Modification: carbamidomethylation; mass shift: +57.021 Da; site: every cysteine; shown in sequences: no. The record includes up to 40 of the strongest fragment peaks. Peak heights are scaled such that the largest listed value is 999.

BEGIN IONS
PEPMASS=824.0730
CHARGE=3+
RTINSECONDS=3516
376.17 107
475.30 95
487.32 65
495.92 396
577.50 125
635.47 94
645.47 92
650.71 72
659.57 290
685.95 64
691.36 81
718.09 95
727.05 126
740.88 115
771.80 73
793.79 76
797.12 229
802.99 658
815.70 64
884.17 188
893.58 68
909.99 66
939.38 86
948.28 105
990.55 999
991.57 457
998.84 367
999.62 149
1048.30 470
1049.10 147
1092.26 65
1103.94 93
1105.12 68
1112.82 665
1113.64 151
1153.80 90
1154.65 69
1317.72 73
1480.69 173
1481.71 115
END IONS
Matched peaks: 635.47 y5, 893.58 y8, 990.55 y9, 495.92 y9^2, 577.50 y10^2, 884.17 y16^2, 948.28 y17^2, 998.84 y18^2, 1048.30 y19^2, 1112.82 y20^2, 376.17 b3, 475.30 b4, 1317.72 b12, 659.57 b12^2, 1480.69 b13, 740.88 b13^2, 1092.26 b20^2, 1153.80 y21-NH3^2 or y10, 991.57 y9 isotope, 1481.71 b13 isotope
Peptide: M(ox)VEVTQGAHANYYPGNSPLHLR
Certainty: 0.99
Other contenders: none found
Formula: C108H164N32O33S; Mass error: +4.5 ppm; Share of listed intensity explained: 67%

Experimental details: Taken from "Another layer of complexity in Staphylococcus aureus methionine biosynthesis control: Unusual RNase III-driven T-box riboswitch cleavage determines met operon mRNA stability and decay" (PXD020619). This one is from Staphylococcus aureus subsp. aureus str. Newman. The sample: strain: Newman; material: cells; medium: chemically defined medium without methionine; treatment: methionine addition after methionine deprivation; dose: 10 mM methionine; time: 60 min after methionine addition; method: Orbitrap Elite, label-free. Enzyme used for proteolysis: trypsin. Note that fragmentation was by CID. Fragment masses are of low resolution, good to about 0.5 m/z.